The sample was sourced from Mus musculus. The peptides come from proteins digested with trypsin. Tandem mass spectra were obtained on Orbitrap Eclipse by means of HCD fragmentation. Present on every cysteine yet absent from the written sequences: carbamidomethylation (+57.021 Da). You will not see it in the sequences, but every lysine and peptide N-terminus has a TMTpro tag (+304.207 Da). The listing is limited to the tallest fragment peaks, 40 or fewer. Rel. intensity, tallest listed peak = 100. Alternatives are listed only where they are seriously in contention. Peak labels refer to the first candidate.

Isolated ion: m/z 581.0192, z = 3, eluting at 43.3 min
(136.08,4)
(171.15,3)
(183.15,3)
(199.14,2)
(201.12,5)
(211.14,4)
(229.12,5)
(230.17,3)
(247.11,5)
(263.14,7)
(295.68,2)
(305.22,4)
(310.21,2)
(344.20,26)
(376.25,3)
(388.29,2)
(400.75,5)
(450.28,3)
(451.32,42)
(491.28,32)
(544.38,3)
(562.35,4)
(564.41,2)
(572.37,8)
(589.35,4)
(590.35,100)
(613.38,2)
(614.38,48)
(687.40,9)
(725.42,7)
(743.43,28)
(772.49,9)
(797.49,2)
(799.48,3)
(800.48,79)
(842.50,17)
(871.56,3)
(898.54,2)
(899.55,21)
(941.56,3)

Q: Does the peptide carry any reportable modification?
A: The answer is no.

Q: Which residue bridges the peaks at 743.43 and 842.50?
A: The difference is 99.07, which corresponds to valine (V), residue mass 99.07.

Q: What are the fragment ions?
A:
451.32 y1+
614.38 y2+
743.43 y3+
842.50 y4+
941.56 y5+
376.25 b1+
491.28 b2+
590.35 b3+
687.40 b4+
800.48 b5+
899.55 b6+
725.42 y3-H2O+
562.35 a3+
772.49 a5+
871.56 a6+
171.15 VV-CO internal
183.15 PL-CO internal
199.14 VV internal
201.12 VE-CO internal
211.14 PL internal
229.12 VE internal
310.21 VPL internal
136.08 Y immonium
305.22 cleaved tag

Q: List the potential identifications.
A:
  ADVPLVVEYK (confidence 99%)

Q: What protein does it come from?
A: Proliferating cell nuclear antigen (Pcna, P17918), residues 231 to 240.

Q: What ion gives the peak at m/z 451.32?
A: The peak at m/z 451.32 belongs to y1+, i.e. the last residue (K), charge 1+.

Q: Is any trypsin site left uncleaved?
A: No missed sites.

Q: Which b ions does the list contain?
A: b1, b2, b3, b4, b5 and b6.